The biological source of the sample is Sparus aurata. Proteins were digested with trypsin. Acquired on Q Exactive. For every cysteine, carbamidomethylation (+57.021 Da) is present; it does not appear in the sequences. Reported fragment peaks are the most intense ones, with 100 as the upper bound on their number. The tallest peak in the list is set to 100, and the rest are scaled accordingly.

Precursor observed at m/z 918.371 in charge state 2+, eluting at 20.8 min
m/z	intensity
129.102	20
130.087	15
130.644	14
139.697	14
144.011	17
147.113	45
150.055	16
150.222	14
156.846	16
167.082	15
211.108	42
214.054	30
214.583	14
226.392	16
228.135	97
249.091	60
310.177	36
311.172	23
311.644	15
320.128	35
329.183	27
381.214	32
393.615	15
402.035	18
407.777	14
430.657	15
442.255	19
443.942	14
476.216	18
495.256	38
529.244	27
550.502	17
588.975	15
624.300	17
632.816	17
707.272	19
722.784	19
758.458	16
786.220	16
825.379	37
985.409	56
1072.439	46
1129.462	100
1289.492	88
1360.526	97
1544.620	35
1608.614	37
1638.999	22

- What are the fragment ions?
  y10 at 1129.462, b2 at 228.135, y12 at 1360.526, y11 at 1289.492, int TM(ox) at 249.091, y8 at 985.409, y9 at 1072.439, y1 at 147.113, b2-NH3 at 211.108, y4 at 495.256, y7 at 825.379, y14 at 1608.614, y2 at 310.177, y14-CH4SO at 1544.620, int TM(ox)A at 320.128, y3 at 381.214, b3 at 329.183, b5-H2O at 529.244, b3-H2O at 311.172, y1-H2O at 129.102, b4 at 476.216, y5 at 624.300, y1-NH3 at 130.087

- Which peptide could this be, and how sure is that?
  1) VQTM(ox)ACGSCSNENAYK (confidence 99%)

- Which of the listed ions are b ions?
  b2, b3 and b4.

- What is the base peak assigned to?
  m/z 1129.462 is due to y10, that is, the last 10 residues (GSCSNENAYK), charge 1+.

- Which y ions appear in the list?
  y1, y2, y3, y4, y5, y7, y8, y9, y10, y11, y12 and y14.